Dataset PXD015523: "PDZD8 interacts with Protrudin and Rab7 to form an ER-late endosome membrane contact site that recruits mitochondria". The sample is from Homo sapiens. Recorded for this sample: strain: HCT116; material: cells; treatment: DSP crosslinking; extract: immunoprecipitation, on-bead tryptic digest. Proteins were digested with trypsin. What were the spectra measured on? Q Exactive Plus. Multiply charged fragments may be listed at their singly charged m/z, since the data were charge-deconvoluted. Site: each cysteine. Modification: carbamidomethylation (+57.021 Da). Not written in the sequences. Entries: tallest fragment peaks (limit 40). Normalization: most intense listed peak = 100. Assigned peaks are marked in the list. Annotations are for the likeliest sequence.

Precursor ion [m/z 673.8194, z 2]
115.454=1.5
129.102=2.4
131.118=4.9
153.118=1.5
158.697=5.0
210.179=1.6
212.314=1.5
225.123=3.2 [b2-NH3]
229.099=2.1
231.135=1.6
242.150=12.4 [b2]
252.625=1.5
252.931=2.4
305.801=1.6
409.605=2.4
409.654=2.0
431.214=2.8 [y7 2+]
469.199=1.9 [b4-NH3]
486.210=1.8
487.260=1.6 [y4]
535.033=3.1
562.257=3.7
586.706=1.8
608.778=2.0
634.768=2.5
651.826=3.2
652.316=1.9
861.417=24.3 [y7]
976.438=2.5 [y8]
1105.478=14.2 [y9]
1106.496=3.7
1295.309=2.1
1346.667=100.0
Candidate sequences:
#1 LQEDPNYSPQR, probable
Modifications: none
Share of listed intensity explained: 29%
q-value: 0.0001
Observed mass: 1345.624 Da
Residues the ladder does not order: L1-Q2, P5-Y7, S8-R11